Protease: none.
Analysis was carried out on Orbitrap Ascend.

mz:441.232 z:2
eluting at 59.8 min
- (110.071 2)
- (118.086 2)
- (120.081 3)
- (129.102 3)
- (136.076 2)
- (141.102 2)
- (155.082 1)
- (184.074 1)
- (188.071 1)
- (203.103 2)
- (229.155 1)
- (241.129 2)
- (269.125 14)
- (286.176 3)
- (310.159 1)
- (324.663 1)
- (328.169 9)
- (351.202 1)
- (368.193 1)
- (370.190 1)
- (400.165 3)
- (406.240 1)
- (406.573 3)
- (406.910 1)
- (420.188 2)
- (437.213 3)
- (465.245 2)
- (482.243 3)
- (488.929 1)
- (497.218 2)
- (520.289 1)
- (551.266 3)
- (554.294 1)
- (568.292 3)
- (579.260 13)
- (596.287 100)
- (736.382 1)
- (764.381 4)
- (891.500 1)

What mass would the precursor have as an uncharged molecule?
With 1.00728 as the proton mass, (m/z − 1.00728) × 2 = 880.449 Da.

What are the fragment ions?
mz,ion
118.086,y1 +V
286.176,y3 +PA
554.294,y6 +PGN
328.169,b3 +MPV
482.243,b5 +PG
596.287,b6 +N
764.381,b8 +PA
310.159,b3-H2O
579.260,b6-NH3
568.292,a6
736.382,a8
155.082,PG internal
269.125,PGN internal
351.202,PVPG internal
368.193,VPGN internal
437.213,PGNPA internal
465.245,PVPGN internal

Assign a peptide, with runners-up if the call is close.
1. MPVPGNPAV, confident

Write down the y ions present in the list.
y1, y3 and y6.

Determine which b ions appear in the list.
b3, b5, b6 and b8.

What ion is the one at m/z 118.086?
The ion y1 gives the peak at m/z 118.086; it corresponds to the last residue (V), charge 1+.

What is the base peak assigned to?
Peak at m/z 596.287, assigned b6: the first 6 residues (MPVPGN), charge 1+.